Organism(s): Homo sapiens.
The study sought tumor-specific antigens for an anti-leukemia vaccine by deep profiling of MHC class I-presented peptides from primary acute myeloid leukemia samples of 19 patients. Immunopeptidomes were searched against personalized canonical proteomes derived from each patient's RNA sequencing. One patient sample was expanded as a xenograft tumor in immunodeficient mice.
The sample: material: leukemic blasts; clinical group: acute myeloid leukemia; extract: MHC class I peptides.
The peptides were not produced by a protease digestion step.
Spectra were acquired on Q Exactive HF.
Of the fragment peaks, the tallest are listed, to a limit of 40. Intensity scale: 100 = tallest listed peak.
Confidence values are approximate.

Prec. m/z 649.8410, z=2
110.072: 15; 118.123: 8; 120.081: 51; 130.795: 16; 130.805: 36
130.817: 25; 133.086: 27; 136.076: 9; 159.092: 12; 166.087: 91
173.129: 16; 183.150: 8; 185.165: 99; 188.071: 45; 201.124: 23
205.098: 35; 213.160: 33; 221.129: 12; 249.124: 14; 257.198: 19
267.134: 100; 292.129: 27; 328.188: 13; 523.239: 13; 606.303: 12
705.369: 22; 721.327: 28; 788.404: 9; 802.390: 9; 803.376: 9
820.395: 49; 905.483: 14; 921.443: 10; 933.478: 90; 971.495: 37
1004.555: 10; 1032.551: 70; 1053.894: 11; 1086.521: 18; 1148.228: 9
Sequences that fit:
- LVDPNHSGLVTF (prob. 99%)
Modifications: none | Elemental formula: C59H91N15O18 | Calculated monoisotopic mass: 1297.6667 Da | Intensity explained: 67% | Backbone bonds with an ion: 6 of 11 | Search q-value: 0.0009 | Protein match: Alpha-actinin-4 (ACTN4, O43707) | Location: 817-828 | Protein's organism: Homo sapiens | Neutral mass: 1297.667 Da
Assigned peaks:
  267.134 y2
  185.165 a2
  166.087 y1
  933.478 b9
  1032.551 b10
  120.081 imm. F
  820.395 b8
  971.495 y9
  213.160 b2
  201.124 int. VT
  1086.521 y10
  173.129 int. VT-CO
  110.072 imm. H
  905.483 a9
  249.124 y2-H2O
  328.188 b3
  606.303 int. PNHSGL
  1004.555 a10
  803.376 b8-NH3
  802.390 b8-H2O